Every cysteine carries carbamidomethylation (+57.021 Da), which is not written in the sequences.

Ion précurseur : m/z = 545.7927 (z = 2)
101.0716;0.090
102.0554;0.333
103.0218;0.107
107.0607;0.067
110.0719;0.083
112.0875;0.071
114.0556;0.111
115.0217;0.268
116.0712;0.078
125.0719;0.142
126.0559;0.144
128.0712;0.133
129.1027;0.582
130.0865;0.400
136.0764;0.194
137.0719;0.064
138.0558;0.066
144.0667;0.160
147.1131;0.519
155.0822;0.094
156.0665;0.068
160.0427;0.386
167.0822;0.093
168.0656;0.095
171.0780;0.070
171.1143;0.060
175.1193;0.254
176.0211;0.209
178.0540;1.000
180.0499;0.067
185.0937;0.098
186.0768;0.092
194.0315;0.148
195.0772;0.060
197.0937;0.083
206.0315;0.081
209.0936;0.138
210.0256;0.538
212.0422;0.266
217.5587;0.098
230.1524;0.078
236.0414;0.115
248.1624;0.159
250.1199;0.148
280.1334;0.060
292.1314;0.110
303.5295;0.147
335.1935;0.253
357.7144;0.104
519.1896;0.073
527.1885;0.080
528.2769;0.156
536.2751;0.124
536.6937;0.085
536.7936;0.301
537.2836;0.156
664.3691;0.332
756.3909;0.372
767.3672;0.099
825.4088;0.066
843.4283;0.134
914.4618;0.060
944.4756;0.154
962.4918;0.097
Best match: IREELDSTK (confidence 0.95)
PTMs: none | Explained intensity: 34% | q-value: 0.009 | From protein: ATP-dependent protease ATP-binding subunit ClpC (clpC, A0ABT6T926) | Residues: 449-457
Annotation:
101.0716;0.090 "none"
102.0554;0.333 "imm(E)"
103.0218;0.107 "none"
107.0607;0.067 "none"
110.0719;0.083 "none"
112.0875;0.071 "imm(R-NH3)"
114.0556;0.111 "none"
115.0217;0.268 "none"
116.0712;0.078 "none"
125.0719;0.142 "none"
126.0559;0.144 "none"
128.0712;0.133 "none"
129.1027;0.582 "y1-H2O"
130.0865;0.400 "y1-NH3"
136.0764;0.194 "none"
137.0719;0.064 "none"
138.0558;0.066 "none"
144.0667;0.160 "none"
147.1131;0.519 "y1"
155.0822;0.094 "none"
156.0665;0.068 "none"
160.0427;0.386 "none"
167.0822;0.093 "none"
168.0656;0.095 "none"
171.0780;0.070 "none"
171.1143;0.060 "none"
175.1193;0.254 "none"
176.0211;0.209 "none"
178.0540;1.000 "none"
180.0499;0.067 "none"
185.0937;0.098 "none"
186.0768;0.092 "none"
194.0315;0.148 "none"
195.0772;0.060 "none"
197.0937;0.083 "none"
206.0315;0.081 "none"
209.0936;0.138 "none"
210.0256;0.538 "none"
212.0422;0.266 "none"
217.5587;0.098 "none"
230.1524;0.078 "y2-H2O"
236.0414;0.115 "none"
248.1624;0.159 "y2"
250.1199;0.148 "none"
280.1334;0.060 "none"
292.1314;0.110 "none"
303.5295;0.147 "none"
335.1935;0.253 "y3"
357.7144;0.104 "none"
519.1896;0.073 "none"
527.1885;0.080 "none"
528.2769;0.156 "b4"
536.2751;0.124 "none"
536.6937;0.085 "none"
536.7936;0.301 "prec-H2O²⁺"
537.2836;0.156 "prec-NH3²⁺"
664.3691;0.332 "none"
756.3909;0.372 "b6"
767.3672;0.099 "none"
825.4088;0.066 "b7-H2O"
843.4283;0.134 "b7"
914.4618;0.060 "none"
944.4756;0.154 "b8"
962.4918;0.097 "none"

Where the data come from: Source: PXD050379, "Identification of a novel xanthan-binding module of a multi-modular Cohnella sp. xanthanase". This one is from Cohnella sp. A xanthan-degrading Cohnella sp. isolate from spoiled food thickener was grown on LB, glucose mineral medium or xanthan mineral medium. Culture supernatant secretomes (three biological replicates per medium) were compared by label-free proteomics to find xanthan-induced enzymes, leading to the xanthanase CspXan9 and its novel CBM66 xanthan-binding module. Conditions of this sample: strain: 56 VKM B-36720; genome: JAZDQE000000000; material: culture supernatant (secretome); extract: in-gel tryptic digest. The digesting enzyme was trypsin. Instrument used: Q Exactive HF. Fragmentation used: HCD.